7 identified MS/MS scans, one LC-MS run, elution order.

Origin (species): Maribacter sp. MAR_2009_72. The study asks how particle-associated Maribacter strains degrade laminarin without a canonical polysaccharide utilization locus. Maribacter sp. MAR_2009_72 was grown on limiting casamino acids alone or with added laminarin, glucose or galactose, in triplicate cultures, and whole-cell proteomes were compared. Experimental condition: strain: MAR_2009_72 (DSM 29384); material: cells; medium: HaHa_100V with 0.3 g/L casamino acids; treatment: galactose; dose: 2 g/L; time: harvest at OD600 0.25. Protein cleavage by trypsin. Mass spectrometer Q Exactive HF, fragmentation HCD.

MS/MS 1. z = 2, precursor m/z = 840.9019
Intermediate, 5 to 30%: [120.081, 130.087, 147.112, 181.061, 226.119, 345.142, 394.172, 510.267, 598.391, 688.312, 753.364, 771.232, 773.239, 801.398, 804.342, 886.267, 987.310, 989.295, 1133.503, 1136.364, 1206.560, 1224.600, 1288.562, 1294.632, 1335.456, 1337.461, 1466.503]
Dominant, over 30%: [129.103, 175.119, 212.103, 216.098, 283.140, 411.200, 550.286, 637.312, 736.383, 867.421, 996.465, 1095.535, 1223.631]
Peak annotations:
  175.119 y1 +R
  550.286 y4 +PMF
  637.312 y5 +S
  736.383 y6 +V
  867.421 y7 +M
  996.465 y8 +E
  1095.535 y9 +V
  1294.632 y11 +AQ
  753.364 y13(2+) +PN
  1206.560 y10-NH3
  212.103 int PN
  283.140 int PNA
  411.200 int PNAQ
  510.267 int PNAQV
  120.081 immonium F
Ranking:
#1 SSPNAQVEMVSPMFR picked at isotope +1: 0.98
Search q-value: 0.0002

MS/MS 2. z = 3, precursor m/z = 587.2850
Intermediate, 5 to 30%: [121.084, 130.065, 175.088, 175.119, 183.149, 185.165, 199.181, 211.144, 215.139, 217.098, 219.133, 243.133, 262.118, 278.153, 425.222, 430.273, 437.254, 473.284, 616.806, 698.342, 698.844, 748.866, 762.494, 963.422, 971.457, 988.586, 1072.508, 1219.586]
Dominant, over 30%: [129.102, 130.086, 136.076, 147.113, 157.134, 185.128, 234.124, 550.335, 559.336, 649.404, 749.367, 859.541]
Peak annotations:
  147.113 y1 +K
  278.153 y2 +M
  425.222 y3 +F
  963.422 y7
  616.806 y9(2+) +LR
  698.342 y10(2+) +Y
  748.866 y11(2+) +T
  262.118 b2 +NF
  129.102 y1-H2O
  130.086 y1-NH3
  234.124 a2
  136.076 immonium Y
  698.844 y10(2+)+i
  749.367 y11(2+)+i
Ranking:
#1 NFTYLRPYYDFMK picked at isotope +2: 0.99
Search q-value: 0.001

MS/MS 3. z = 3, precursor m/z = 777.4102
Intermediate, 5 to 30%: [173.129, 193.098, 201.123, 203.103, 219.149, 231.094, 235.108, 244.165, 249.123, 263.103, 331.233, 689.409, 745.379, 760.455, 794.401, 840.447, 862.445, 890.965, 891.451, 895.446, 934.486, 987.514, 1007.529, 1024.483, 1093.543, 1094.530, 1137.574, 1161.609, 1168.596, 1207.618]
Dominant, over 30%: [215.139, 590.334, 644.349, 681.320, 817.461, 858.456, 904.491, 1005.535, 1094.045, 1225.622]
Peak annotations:
  331.233 y3 +ALK
  590.334 y5 +MQ
  689.409 y6 +V
  817.461 y8 +GA
  904.491 y9 +S
  1168.596 y11 +YT
  1225.622 y12 +G
  745.379 b7
  858.456 b8 +I
  1005.535 b9 +F
  1161.609 b11 +VG
  1207.618 y12-H2O
  840.447 b8-H2O
  987.514 b9-H2O
  215.139 a2
  173.129 int IS-CO
  201.123 int IS
Ranking:
#1 EISKTEGIFVGYTSGAVMQALK picked at isotope +1: 0.90
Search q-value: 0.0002

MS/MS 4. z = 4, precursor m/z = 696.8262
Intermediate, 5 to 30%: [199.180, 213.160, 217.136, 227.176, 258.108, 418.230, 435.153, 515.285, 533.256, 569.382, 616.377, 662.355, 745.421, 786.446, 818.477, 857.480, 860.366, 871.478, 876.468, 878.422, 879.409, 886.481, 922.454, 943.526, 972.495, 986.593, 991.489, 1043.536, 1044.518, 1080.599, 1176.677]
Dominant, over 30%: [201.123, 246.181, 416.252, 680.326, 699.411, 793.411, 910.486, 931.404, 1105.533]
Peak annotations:
  246.181 y2 +VK
  418.230 y4 +GD
  533.256 y5 +D
  680.326 y6 +F
  793.411 y7 +I
  922.454 y8 +E
  879.409 y15(2+)
  515.285 b5
  662.355 b6 +F
  878.422 b8 +SE
  435.153 int FDGD
Ranking:
#1 SAKDIFSEFDGKDYEQEIFDGDVK picked at isotope +2: 0.90
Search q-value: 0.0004

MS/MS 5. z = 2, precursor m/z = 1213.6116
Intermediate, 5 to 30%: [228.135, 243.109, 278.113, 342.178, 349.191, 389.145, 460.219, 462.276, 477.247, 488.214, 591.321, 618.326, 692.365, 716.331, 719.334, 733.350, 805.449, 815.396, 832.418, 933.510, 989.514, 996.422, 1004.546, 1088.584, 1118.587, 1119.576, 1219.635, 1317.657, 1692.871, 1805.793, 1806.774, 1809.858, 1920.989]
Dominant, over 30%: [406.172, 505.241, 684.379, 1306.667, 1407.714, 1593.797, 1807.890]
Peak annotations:
  349.191 y3 +AMK
  462.276 y4 +L
  591.321 y5 +E
  692.365 y6 +T
  805.449 y7 +L
  933.510 y8 +Q
  1004.546 y9 +A
  1118.587 y10 +N
  1219.635 y11 +T
  1306.667 y12 +S
  1407.714 y13 +T
  1593.797 y14 +W
  1692.871 y15 +V
  1807.890 y16 +D
  1920.989 y17 +I
  278.113 b2 +YN
  406.172 b3 +Q
  505.241 b4 +V
  618.326 b5 +I
  733.350 b6 +D
  832.418 b7 +V
  389.145 b3-NH3
  488.214 b4-NH3
  716.331 b6-NH3
  815.396 b7-NH3
  477.247 a4
  228.135 int QV
  243.109 int NQ
  342.178 int NQV
Ranking:
#1 YNQVIDVWTSTNAQLTELAMK picked at isotope +1: 0.99
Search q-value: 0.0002

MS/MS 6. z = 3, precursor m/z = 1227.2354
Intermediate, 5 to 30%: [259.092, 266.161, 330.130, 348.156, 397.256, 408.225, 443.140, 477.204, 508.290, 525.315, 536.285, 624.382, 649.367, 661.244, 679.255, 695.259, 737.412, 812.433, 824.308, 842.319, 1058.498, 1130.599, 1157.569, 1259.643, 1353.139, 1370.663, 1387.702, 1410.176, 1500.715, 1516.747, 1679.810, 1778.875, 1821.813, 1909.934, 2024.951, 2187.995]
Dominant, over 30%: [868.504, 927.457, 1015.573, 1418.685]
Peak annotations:
  397.256 y3 +HKI
  525.315 y4 +Q
  624.382 y5 +V
  868.504 y7 +PF
  1015.573 y8 +F
  508.290 y8(2+)
  1130.599 y9 +D
  1259.643 y10 +E
  1387.702 y11 +Q
  1516.747 y12 +E
  1679.810 y13 +Y
  1778.875 y14 +V
  2024.951 y16 +DM
  2187.995 y17 +Y
  1418.685 y23(2+)
  348.156 b3 +FAE
  679.255 b6 +ESD
  842.319 b7 +Y
  1370.663 y11-NH3
  1410.176 y23-NH3(2+)
  661.244 b6-H2O
  824.308 b7-H2O
  259.092 int EE
  266.161 int HK
  330.130 int AEE
  408.225 int PPVN
  536.285 int PPVNQ
  649.367 int PPVNQL
  737.412 int PFVQHK
Ranking:
#1 FAEESDYPPVNQLYDMVYEQEDFPFVQHKI picked at isotope +2: 0.95
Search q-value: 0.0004
Source protein: Pyruvate dehydrogenase E1 component subunit alpha (pdhA, A0A1H4JLE7)

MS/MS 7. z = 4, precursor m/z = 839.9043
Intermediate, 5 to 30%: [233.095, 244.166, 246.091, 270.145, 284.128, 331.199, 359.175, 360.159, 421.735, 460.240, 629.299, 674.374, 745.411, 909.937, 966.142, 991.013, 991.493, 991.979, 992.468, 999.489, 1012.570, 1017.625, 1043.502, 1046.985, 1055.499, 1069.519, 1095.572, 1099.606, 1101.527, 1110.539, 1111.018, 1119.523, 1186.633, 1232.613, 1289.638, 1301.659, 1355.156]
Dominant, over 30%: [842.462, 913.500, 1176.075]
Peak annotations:
  244.166 y2 +PK
  331.199 y3 +S
  460.240 y4 +E
  674.374 y6 +TI
  745.411 y7 +A
  842.462 y8 +P
  421.735 y8(2+)
  913.500 y9 +A
  1012.570 y10 +V
  1099.606 y11 +S
  1186.633 y12 +S
  1301.659 y13 +D
  909.937 y17(2+)
  1055.499 y19(2+) +QY
  1119.523 y20(2+) +Q
  1176.075 y21(2+) +L
  1232.613 y22(2+) +L
  1289.638 y23(2+) +N
  1355.156 y24(2+) +M
  999.489 y27(3+) +TSV
  360.159 b3 +DLM
  1046.985 y19-NH3(2+)
  1111.018 y20-NH3(2+)
  629.299 b6-H2O
  1101.527 b10-NH3
  233.095 int MT
  246.091 int MN
  270.145 int PAT
  359.175 int MNL
Ranking:
#1 DLMTSVMNLLQQYHNEHDSSVAPATIESPK picked at isotope +1: 0.98
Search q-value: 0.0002